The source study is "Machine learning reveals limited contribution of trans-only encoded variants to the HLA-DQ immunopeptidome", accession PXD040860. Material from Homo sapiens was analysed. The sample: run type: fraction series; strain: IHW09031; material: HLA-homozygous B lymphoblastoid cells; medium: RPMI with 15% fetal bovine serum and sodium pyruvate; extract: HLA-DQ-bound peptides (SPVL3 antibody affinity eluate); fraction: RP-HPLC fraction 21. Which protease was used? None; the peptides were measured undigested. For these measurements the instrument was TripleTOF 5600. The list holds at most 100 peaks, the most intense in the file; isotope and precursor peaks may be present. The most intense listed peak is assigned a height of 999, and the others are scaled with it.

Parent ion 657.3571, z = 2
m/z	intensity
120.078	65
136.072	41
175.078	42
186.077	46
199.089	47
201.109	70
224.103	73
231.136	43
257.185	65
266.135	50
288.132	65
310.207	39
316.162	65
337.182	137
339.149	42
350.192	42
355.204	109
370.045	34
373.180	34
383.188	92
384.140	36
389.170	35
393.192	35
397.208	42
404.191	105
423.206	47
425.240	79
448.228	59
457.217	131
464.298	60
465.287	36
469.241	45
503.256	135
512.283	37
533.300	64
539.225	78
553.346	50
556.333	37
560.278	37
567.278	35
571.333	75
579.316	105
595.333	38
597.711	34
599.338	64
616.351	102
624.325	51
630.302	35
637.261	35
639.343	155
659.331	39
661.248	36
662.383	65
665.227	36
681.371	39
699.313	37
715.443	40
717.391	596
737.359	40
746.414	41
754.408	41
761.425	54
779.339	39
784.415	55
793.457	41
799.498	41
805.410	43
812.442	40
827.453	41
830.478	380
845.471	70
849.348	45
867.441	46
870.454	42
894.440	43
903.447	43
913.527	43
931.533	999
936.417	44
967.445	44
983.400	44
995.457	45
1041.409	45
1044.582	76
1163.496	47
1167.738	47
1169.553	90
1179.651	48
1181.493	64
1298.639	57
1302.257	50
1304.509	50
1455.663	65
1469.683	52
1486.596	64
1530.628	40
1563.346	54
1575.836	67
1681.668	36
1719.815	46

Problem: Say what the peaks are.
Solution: 350.192 -> y6-H2O++, 355.204 -> a4, 383.188 -> b4, 404.191 -> y3, 503.256 -> y4, 571.333 -> y10++, 579.316 -> b6-H2O, 616.351 -> y5, 717.391 -> y6, 793.457 -> b8-H2O, 812.442 -> y7-H2O, 830.478 -> y7, 913.527 -> y8-H2O, 931.533 -> y8, 1044.582 -> y9

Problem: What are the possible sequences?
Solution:
  DGPITITIVNRD	0.99